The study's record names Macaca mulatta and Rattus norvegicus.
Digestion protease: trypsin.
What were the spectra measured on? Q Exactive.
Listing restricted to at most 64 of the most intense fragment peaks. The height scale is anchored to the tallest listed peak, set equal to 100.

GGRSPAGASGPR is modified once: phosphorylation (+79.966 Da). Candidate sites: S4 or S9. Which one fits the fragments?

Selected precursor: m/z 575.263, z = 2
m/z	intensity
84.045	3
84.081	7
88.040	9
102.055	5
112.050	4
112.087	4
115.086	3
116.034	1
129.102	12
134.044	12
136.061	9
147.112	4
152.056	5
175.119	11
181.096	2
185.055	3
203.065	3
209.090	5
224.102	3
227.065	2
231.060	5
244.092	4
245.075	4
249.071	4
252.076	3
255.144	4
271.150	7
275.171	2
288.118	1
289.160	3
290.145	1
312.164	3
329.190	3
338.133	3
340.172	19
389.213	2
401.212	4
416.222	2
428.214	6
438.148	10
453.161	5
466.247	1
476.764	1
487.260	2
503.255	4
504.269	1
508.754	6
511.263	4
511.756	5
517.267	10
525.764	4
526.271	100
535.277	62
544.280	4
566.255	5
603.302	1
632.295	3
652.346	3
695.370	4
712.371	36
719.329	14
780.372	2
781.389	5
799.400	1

S4 is the modified position, so the peptide reads GGRS[Phospho]PAGASGPR. On the basis of b_4 at 438.148, y_6 at 544.280 and y_8 at 712.371, the site that fits is S4, not S9.

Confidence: almost certain
Fragment annotation: 112.09 (imm R-NH3), 175.12 (y_1), 255.14 (y_2-NH3), 271.15 (b_3), 312.16 (y_3-NH3), 329.19 (y_3), 340.17 (b_4-H3PO4), 416.22 (y_4), 438.15 (b_4), 487.26 (y_5), 526.27 (prec-H3PO4++), 544.28 (y_6), 566.26 (prec-H2O++), 712.37 (y_8), 780.37 (b_10-H3PO4), 781.39 (y_9-H3PO4)